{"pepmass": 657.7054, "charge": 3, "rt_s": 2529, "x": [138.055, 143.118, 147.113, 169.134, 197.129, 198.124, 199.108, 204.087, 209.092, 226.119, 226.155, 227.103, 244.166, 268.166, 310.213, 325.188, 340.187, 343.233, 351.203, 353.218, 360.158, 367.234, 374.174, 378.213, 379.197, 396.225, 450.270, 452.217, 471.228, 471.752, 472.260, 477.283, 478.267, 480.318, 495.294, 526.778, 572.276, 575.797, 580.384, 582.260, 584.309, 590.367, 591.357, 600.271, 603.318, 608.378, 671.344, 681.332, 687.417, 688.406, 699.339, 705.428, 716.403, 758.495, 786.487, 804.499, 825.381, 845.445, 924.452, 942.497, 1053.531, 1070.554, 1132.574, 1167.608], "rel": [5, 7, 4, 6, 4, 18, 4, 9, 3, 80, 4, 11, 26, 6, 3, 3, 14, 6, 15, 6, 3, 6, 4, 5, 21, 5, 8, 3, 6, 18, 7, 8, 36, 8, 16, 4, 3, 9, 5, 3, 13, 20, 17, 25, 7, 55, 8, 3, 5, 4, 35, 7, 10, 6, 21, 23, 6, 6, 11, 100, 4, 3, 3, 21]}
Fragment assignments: {"y1": 147.113, "y2": 244.166, "y3": 343.233, "y5": 603.318, "y6": 716.403, "y7": 845.445, "y8": 942.497, "y8^2": 471.752, "y9": 1070.554, "y10": 1167.608, "y10^2": 584.309, "b2": 226.119, "b4": 396.225, "b5": 495.294, "b6": 608.378, "b7": 705.428, "b8": 804.499, "y2-H2O": 226.155, "y9-NH3": 1053.531, "y9-H2O^2": 526.778, "y10-NH3^2": 575.797, "b2-NH3": 209.092, "b4-H2O": 378.213, "b4-NH3": 379.197, "b5-H2O": 477.283, "b5-NH3": 478.267, "b6-H2O": 590.367, "b6-NH3": 591.357, "b7-H2O": 687.417, "b7-NH3": 688.406, "b8-H2O": 786.487, "a2": 198.124, "a6": 580.384, "PV-CO internal": 169.134, "PV internal": 197.129, "PE-CO internal": 199.108, "PE internal": 227.103, "PAV internal": 268.166, "VLP internal": 310.213, "VPQ internal": 325.188, "PEI internal": 340.187, "MEV internal": 360.158, "PAVV internal": 367.234, "EIM internal": 374.174, "PQPE internal": 452.217, "PEIM internal": 471.228, "PAVVL internal": 480.318, "PEIME internal": 600.271, "PEIMEV internal": 699.339}
Top candidate: QPAVVLPVPQPEIMEVPK (very high)
Modified residues: none; Calculated mass: 1970.0911 Da; Precursor mass error: +1.7 ppm; Protein match: Beta-casein (CSN2, P05814); Protein positions: 86-103; Taxon: Homo sapiens; Measured neutral mass: 1970.094 Da

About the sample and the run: Material from Homo sapiens was analysed. Recorded for this sample: material: breast milk. Spectra were acquired by HCD fragmentation.